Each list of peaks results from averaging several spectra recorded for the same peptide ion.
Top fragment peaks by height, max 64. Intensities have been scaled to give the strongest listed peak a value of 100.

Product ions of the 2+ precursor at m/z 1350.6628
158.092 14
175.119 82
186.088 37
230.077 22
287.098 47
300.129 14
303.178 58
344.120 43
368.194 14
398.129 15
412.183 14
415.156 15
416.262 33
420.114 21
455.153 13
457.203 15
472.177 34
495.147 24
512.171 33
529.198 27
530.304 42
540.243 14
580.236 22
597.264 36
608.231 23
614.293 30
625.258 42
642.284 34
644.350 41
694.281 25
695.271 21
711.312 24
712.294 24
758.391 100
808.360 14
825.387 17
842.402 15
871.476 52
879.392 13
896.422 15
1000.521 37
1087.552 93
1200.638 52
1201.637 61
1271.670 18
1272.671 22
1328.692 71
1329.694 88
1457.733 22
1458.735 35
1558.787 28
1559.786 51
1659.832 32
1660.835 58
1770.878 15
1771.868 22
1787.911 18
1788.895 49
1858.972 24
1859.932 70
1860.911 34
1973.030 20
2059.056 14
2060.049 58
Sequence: NAND[Carbamidomethyl]GISLAQTTEGALSEINNNLQR
How sure: very high, 99%
PTMs: carbamidomethylation on D4; Elemental formula: C109H182N36O44; Intensity explained: 76%; Bonds covered: 22 of 24; Order taken from the database: N1-A2, S7-L8
Fragment assignments:
158.092 14 a2
175.119 82 y1
186.088 37 b2
230.077 22 D[Carbamidomethyl]G internal
287.098 47 ND[Carbamidomethyl] internal
300.129 14 b3
303.178 58 y2
344.120 43 ND[Carbamidomethyl]G internal
368.194 14 none
398.129 15 none
412.183 14 none
415.156 15 AND[Carbamidomethyl]G internal
416.262 33 y3
420.114 21 none
455.153 13 b4-NH3
457.203 15 ND[Carbamidomethyl]GI internal
472.177 34 b4
495.147 24 none
512.171 33 b5-NH3
529.198 27 b5
530.304 42 y4
540.243 14 none
580.236 22 none
597.264 36 none
608.231 23 none
614.293 30 a6
625.258 42 b6-NH3
642.284 34 b6
644.350 41 y5
694.281 25 none
695.271 21 none
711.312 24 b7-H2O
712.294 24 b7-NH3
758.391 100 y6
808.360 14 none
825.387 17 none
842.402 15 b8
871.476 52 y7
879.392 13 none
896.422 15 b9-NH3
1000.521 37 y8
1087.552 93 y9
1200.638 52 y10
1201.637 61 y10 13C
1271.670 18 y11
1272.671 22 y11 13C
1328.692 71 y12
1329.694 88 y12 13C
1457.733 22 y13
1458.735 35 y13 13C
1558.787 28 y14
1559.786 51 y14 13C
1659.832 32 y15
1660.835 58 y15 13C
1770.878 15 y16-NH3
1771.868 22 y16-NH3 13C
1787.911 18 y16
1788.895 49 none
1858.972 24 none
1859.932 70 none
1860.911 34 none
1973.030 20 none
2059.056 14 y19
2060.049 58 none

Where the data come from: Sample: Escherichia coli. Which fragmentation method? HCD.